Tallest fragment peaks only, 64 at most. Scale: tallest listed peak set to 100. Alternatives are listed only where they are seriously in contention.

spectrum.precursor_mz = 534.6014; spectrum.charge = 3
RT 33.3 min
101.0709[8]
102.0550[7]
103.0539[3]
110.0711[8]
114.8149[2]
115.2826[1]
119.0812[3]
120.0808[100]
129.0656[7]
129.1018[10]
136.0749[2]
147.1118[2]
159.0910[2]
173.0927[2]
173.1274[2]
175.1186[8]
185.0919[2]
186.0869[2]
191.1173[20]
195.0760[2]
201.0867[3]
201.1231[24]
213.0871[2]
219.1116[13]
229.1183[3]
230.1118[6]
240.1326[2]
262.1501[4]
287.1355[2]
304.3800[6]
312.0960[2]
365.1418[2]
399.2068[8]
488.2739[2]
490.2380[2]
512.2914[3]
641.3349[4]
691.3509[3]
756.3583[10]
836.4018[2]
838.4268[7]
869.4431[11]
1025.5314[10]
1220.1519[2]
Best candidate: FAETQGVLDELHSR
Assignment confidence: 99%
Formula: C69H108N20O24
Theoretical neutral mass: 1600.7845 Da
Precursor mass error: -1.3 ppm
Intensity explained: 78%
Backbone bonds with an ion: 9 of 13
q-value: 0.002
Order taken from the database: F1-A2, E3-Q5, G6-V7
Peak identities: imm Q = 101.0709; imm E = 102.0550; imm H = 110.0711; imm F = 120.0808; AE-CO internal = 173.0927; y1 = 175.1186; QG internal = 186.0869; a2 = 191.1173; AE internal = 201.0867; LD-CO internal = 201.1231; b2 = 219.1116; LD internal = 229.1183; TQ internal = 230.1118; y2 = 262.1501; TQG internal = 287.1355; y3 = 399.2068; y4 = 512.2914; y5 = 641.3349; y6 = 756.3583; y7 = 869.4431; y9 = 1025.5314

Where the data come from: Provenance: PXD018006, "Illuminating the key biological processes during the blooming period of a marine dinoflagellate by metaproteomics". Sample organism: Prorocentrum donghaiense. The proteins underwent trypsin digestion. Mass spectrometer: Q Exactive HF. Fragmentation method: HCD.